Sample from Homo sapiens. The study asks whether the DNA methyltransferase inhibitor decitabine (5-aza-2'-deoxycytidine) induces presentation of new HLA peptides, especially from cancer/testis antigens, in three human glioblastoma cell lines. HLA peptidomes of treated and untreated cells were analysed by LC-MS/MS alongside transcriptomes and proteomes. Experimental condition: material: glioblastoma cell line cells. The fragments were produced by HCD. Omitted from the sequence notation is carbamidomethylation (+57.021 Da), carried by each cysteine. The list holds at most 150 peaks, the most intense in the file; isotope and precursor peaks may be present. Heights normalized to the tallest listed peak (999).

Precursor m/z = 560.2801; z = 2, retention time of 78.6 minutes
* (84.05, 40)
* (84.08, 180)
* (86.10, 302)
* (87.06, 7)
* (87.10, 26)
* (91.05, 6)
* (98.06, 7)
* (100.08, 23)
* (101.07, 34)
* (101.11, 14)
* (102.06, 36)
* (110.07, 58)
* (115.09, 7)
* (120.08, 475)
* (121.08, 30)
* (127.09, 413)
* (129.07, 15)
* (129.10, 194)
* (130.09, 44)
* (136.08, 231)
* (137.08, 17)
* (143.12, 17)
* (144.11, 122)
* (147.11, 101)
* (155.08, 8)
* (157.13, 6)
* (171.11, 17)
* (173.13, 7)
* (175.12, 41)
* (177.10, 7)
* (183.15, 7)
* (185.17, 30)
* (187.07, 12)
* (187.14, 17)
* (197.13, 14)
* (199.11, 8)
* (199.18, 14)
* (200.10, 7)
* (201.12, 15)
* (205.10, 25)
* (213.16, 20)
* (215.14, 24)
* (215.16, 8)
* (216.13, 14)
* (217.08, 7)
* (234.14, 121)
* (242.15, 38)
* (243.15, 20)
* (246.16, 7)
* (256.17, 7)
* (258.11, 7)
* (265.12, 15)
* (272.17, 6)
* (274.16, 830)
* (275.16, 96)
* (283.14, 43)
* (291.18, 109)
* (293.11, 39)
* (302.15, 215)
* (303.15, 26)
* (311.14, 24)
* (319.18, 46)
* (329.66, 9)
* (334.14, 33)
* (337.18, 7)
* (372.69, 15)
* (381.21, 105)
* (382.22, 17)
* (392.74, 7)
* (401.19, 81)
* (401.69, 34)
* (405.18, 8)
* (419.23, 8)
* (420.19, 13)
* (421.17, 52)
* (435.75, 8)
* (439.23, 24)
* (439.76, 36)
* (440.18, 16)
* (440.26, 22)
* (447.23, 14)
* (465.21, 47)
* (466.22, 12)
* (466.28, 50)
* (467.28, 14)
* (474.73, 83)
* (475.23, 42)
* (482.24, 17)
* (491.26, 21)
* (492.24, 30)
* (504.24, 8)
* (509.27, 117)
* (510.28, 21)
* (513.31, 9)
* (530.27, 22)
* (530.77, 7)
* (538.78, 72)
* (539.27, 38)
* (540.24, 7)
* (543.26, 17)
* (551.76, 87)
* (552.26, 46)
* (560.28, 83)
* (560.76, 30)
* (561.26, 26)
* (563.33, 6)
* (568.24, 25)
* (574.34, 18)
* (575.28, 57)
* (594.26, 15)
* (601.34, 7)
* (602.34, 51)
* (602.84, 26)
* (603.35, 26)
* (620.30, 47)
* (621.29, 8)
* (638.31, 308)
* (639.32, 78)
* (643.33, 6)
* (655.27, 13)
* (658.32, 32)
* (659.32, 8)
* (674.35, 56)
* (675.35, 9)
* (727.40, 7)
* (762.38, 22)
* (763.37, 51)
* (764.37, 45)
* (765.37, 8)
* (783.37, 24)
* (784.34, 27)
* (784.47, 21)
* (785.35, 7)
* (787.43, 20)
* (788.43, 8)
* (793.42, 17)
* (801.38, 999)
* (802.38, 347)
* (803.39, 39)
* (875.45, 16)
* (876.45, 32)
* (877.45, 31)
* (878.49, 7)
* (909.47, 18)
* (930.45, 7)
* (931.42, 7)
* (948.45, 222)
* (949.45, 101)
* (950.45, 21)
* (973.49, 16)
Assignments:
147.11,y1
234.14,y2
381.21,y3
509.27,y4
638.31,y5
801.38,y6
401.19,y6++
948.45,y7
474.73,y7++
319.18,b2
482.24,b3
129.10,y1-H2O
130.09,y1-NH3
216.13,y2-H2O
491.26,y4-H2O
492.24,y4-NH3
620.30,y5-H2O
621.29,y5-NH3
783.37,y6-H2O
931.42,y7-NH3
302.15,b2-NH3
465.21,b3-NH3
594.26,b4-NH3
144.11,a1
291.18,a2
551.76,p-NH3++
560.28,p++
258.11,int(EQ)
265.12,int(YE-CO)
283.14,int(FY-CO)
293.11,int(YE)
311.14,int(FY)
405.18,int(EQF)
421.17,int(YEQ)
440.18,int(FYE)
568.24,int(FYEQ)
84.05,Imm-E-H2O
84.08,Imm-K-NH3
101.07,Imm-Q
101.11,Imm-K
102.06,Imm-E
120.08,Imm-F
136.08,Imm-Y
121.08,Imm-F iso1
137.08,Imm-Y iso1
303.15,b2-NH3 iso1
382.22,y3 iso1
401.69,y6++ iso1
466.22,b3-NH3 iso1
475.23,y7++ iso1
510.28,y4 iso1
552.26,p-NH3++ iso1
639.32,y5 iso1
802.38,y6 iso1
803.39,y6 iso2
949.45,y7 iso1
950.45,y7 iso2
Potential peptides:
#1 (carb)-KFYEQFSK 0.95
Chemical formula: C53H74N12O15 | Precursor mass error: +5.3 ppm | Intensity explained: 61% | Cleavages seen: 7 of 7 | From protein: Heat shock protein HSP 90-alpha (HSP90AA1, P07900) | Residues: 436-443